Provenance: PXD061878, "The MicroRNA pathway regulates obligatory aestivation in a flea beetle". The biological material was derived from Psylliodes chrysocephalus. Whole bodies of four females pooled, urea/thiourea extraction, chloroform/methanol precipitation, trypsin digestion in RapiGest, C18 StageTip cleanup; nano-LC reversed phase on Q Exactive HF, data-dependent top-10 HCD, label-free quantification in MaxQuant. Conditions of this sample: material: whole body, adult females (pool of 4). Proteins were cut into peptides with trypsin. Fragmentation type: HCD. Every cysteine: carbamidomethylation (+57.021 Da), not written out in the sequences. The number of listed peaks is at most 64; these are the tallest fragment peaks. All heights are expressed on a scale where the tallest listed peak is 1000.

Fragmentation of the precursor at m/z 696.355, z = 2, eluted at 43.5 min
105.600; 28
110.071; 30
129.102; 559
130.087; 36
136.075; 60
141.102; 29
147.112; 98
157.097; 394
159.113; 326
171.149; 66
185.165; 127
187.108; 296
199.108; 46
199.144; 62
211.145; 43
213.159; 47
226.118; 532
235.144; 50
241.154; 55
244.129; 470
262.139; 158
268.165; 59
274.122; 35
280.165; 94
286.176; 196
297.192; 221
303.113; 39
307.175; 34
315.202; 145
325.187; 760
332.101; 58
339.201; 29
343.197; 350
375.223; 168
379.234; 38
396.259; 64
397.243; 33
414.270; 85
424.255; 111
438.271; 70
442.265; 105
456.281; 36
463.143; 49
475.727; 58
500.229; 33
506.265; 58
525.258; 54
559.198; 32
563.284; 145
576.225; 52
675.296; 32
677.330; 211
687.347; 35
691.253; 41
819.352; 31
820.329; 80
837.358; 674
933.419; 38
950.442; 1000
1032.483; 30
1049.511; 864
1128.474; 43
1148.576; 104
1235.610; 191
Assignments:
| m/z | ion |
|---|---|
| 147.112 | y_1 +K |
| 262.139 | y_2 +D |
| 375.223 | y_3 +L |
| 506.265 | y_4 +M |
| 563.284 | y_5 +G |
| 677.330 | y_6 +N |
| 837.358 | y_7 +C |
| 950.442 | y_8 +I |
| 475.727 | y_8++ |
| 1049.511 | y_9 +V |
| 525.258 | y_9++ |
| 1148.576 | y_10 +V |
| 1235.610 | y_11 +S |
| 157.097 | b_2 +GV |
| 244.129 | b_3 +S |
| 343.197 | b_4 +V |
| 442.265 | b_5 +V |
| 130.087 | y_1-NH3 |
| 819.352 | y_7-H2O |
| 820.329 | y_7-NH3 |
| 933.419 | y_8-NH3 |
| 1032.483 | y_9-NH3 |
| 226.118 | b_3-H2O |
| 325.187 | b_4-H2O |
| 424.255 | b_5-H2O |
| 129.102 | a_2 |
| 315.202 | a_4 |
| 414.270 | a_5 |
| 687.347 | p-H2O++ |
| 159.113 | int VS-CO |
| 171.149 | int VV-CO |
| 185.165 | int VI-CO |
| 187.108 | int VS |
| 199.144 | int VV |
| 213.159 | int VI |
| 268.165 | int VSV-H2O |
| 274.122 | int IC |
| 286.176 | int VSV |
| 303.113 | int NGM |
| 332.101 | int CNG |
| 463.143 | int CNGM |
ID: GVSVVICNGMLDK
Probability correct: 99%
Other possibilities: none close
Chemical formula: C58H102N16O19S2 | Calculated monoisotopic mass: 1390.6949 Da | Share of listed intensity explained: 88% | From protein: Uncharacterized protein (PSYICH_LOCUS665, A0A9P0CKB1) | Position in protein: 317-329 | Taxon: Psylliodes chrysocephalus | Residues the ladder does not order: G1-V2